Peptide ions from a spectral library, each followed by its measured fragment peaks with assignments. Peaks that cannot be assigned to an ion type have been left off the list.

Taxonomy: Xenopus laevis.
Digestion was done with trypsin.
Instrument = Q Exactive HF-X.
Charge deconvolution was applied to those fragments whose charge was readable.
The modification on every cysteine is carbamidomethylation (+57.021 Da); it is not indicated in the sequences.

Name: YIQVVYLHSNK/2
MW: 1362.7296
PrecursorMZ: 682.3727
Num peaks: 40
101.071 298 Imm-Q
110.072 158 Imm-H
129.102 125 y1-H2O
130.086 41 y1-NH3
136.076 828 Imm-Y
147.113 61 y1
200.139 119 int QV-CO
225.099 27 int HS
228.134 114 int QV
242.150 110 int IQ
249.160 999 a2
277.154 248 b2
327.202 28 int QVV
341.217 38 int IQV
348.188 159 y3
362.207 30 int VVY
405.213 431 b3
414.213 55 int YLH
467.237 45 y4-H2O
468.221 60 y4-NH3
485.247 327 y4
490.266 26 int QVVY
504.280 85 b4
513.282 36 int VYLH
535.293 178 y9-H2O²⁺
580.320 22 y5-H2O
598.331 156 y5
600.312 27 b10-H2O²⁺
603.349 35 b5
743.382 43 y6-H2O
744.361 32 y6-NH3
761.393 357 y6
842.452 30 y7-H2O
843.431 30 y7-NH3
860.462 510 y7
941.515 17 y8-H2O
959.531 396 y8
1069.579 45 y9-H2O
1070.564 452 y9-NH3
1087.589 347 y9
Confidence: confident, 99%

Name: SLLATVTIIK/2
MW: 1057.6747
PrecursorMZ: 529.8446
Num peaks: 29
129.102 173 y1-H2O
130.086 19 y1-NH3
147.113 103 y1
157.134 55 int LA-CO
173.129 999 a2
185.129 49 int LA
187.145 29 int TI-CO
197.128 21 int TI-H2O
199.180 57 int LL-CO
201.123 521 b2
215.139 53 int TI
227.175 31 int LL
260.197 90 y2
302.172 20 int TVT
314.208 90 b3
328.222 12 int TII
367.233 10 b4-H2O
373.207 45 int ATVT
373.281 47 y3
415.257 20 int TVTI
468.282 171 b5-H2O
474.328 120 y4
486.292 46 b5
573.397 36 y5
674.445 257 y6
727.471 47 y7-H2O
745.481 383 y7
840.557 28 y8-H2O
858.567 329 y8
Confidence: confident, 99%

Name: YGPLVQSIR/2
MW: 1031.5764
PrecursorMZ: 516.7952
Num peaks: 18
101.071 61 Imm-Q
136.076 825 Imm-Y
175.119 248 y1
193.097 76 a2
221.092 91 b2
268.165 102 int GPL
288.203 58 y2
318.145 45 b3
375.235 178 y3
406.753 511 y7²⁺
485.280 48 y4-H2O
486.266 61 y4-NH3
503.293 567 y4
585.334 34 y5-NH3
602.362 999 y5
715.446 520 y6
812.500 332 y7
869.520 471 y8
Confidence: confident, 99%